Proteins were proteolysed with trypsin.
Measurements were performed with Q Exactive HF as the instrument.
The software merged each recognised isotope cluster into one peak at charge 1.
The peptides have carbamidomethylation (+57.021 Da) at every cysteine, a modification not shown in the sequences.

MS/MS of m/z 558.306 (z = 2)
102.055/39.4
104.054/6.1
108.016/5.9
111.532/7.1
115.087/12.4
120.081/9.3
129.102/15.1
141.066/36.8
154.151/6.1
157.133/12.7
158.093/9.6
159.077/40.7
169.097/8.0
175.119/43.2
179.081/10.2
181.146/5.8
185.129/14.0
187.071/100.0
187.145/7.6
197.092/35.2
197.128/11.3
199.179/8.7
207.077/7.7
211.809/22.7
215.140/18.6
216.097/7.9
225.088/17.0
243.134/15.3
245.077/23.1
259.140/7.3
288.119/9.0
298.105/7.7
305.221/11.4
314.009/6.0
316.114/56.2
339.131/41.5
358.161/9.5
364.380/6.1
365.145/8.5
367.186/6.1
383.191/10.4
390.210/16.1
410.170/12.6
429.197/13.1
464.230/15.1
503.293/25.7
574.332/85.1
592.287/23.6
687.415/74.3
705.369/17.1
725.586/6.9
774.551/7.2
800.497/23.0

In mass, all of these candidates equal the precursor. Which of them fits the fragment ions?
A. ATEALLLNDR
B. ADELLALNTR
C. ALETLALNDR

Final answer: B, ADELLALNTR.

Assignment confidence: very strong, 99%
Peak assignments: y1 at 175.119, y3 at 390.210, y4 at 503.293, y5 at 574.332, y6 at 687.415, y7 at 800.497, b2 at 187.071, b3 at 316.114, b4 at 429.197, y1-NH3 at 158.093, y2-NH3 at 259.140, b3-H2O at 298.105, a2 at 159.077, a3 at 288.119, int LA-CO at 157.133, int LA at 185.129, int EL-CO at 215.140, int NT at 216.097, int EL at 243.134, int DE at 245.077, int DEL at 358.161, imm. E at 102.055